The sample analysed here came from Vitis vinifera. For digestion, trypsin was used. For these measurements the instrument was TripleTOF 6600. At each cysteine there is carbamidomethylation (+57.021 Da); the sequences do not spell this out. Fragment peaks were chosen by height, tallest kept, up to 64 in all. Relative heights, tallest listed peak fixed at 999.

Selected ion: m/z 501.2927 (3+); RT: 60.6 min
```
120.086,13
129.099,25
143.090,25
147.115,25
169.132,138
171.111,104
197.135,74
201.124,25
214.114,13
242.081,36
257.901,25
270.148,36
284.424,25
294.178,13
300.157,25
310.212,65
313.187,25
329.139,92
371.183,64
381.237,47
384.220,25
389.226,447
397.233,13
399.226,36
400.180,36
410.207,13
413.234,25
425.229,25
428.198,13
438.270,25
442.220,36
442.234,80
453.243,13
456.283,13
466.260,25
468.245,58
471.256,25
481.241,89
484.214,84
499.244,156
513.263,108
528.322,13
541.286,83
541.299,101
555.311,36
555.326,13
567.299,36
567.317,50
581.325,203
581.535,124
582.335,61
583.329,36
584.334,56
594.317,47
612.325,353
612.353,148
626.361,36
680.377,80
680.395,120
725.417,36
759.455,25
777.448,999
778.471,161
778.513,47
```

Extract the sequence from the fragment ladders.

The precursor appears at m/z 501.2927 with charge 3+; its neutral mass is 1500.856 Da.

y ladder, read from the C-terminal end, beginning with water plus a proton (19.018):
y1 147.115: +128.097 = K
y2 294.178: +147.063 = F
y4 468.245: +174.067 = a mass that would fit S + S
y5 581.325: +113.080 = L/I
y6 680.395: +99.070 = V
y7 777.448: +97.053 = P
Remaining mass between the last y ion and MH+: 724.42 = an open gap

b series from the N-terminal end, starting value H+ (1.007):
b2 171.111: +170.104 = possibly A + V, or G + L/I
b4 313.187: +142.076 = a mass that would fit A + A
b5 384.220: +71.033 = A
b6 499.244: +115.024 = D
b7 612.325: +113.081 = L/I
b8 725.417: +113.092 = L/I

From these steps alone: (170.104 Da)(142.076 Da)ADLLPVL(174.067 Da)FK. L stands for leucine or isoleucine, which have the same mass.

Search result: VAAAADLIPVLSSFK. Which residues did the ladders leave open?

VA accounts for the 170.104 gap (calc. 170.106).
AA accounts for the 142.076 gap (calc. 142.074).
SS accounts for the 174.067 gap (calc. 174.064).
Whole peptide: calculated 1500.855 Da, measured 1500.856.

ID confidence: 99%
Fragment ions:
y1-18 129.099
y1 147.115
b2 171.111
internal LS 201.124
internal AAA 214.114
y2 294.178
internal ADL 300.157
internal IPV 310.212
b4 313.187
internal AAAD 329.139
internal AADL 371.183
b5 384.220
y7^2 389.226
internal ADLI 413.234
y4 468.245
a6 471.256
b6-18 481.241
b6 499.244
y5 581.325
y5 M+1 582.335
y5 M+2 583.329
a7 584.334
b7-18 594.317
b7 612.325
y6 680.395
b8 725.417
y7-18 759.455
y7 777.448